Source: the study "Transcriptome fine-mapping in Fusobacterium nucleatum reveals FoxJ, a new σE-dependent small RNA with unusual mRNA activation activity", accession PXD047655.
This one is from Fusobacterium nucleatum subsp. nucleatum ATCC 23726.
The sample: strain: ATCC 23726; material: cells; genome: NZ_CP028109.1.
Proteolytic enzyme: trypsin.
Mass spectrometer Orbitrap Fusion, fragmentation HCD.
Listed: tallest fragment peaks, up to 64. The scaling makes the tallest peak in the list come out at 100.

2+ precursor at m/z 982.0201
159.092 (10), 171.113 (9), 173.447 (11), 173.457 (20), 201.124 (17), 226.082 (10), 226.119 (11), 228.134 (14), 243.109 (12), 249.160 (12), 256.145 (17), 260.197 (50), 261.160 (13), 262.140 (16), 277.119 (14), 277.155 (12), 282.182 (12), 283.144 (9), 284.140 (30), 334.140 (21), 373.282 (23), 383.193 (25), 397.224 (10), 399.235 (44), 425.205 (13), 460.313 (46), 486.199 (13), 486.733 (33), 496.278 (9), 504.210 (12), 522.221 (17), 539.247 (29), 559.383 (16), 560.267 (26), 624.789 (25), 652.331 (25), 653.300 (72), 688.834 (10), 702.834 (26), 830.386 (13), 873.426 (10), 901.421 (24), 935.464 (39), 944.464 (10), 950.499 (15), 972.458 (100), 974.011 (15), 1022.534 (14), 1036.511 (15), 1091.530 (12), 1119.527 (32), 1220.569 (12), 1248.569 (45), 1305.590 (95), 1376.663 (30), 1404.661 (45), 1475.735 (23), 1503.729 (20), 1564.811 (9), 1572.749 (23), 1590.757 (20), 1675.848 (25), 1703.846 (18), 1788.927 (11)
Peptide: RIEPSSC[+57.0215]AAFEGVVSLLK, almost certain, 99%
Chemical formula: C86H143N23O27S
Precursor error: +0.6 ppm
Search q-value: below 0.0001
Protein: Probable D-serine dehydratase (dsdA, Q8RFX6)
Residues: 379-396
Organism: Fusobacterium nucleatum
Neutral mass: 1962.026 Da
Residues the ladder does not order: R1-E3, P4-C7, L17-K18
Peaks accounted for: 972.46 is b_9, 1305.59 is b_12, 653.30 is b_12++, 260.20 is y_2, 460.31 is y_4, 1248.57 is b_11, 1404.66 is b_13, 399.24 is b_3, 486.73 is b_9++, 1119.53 is b_10, 1376.66 is a_13, 702.83 is b_13++, 560.27 is b_10++, 1675.85 is y_16-H2O, 624.79 is b_11++, 901.42 is b_8, 373.28 is y_3, 1572.75 is b_15-H2O, 1475.74 is a_14, 334.14 is internal FEG, 1590.76 is b_15, 1503.73 is b_14, 1703.85 is b_16, 201.12 is internal SL, 559.38 is y_5, 277.12 is internal FE, 830.39 is b_7, 1220.57 is a_11, 1091.53 is a_10, 1788.93 is y_17-H2O, 944.46 is a_9, 873.43 is a_8, 1564.81 is y_15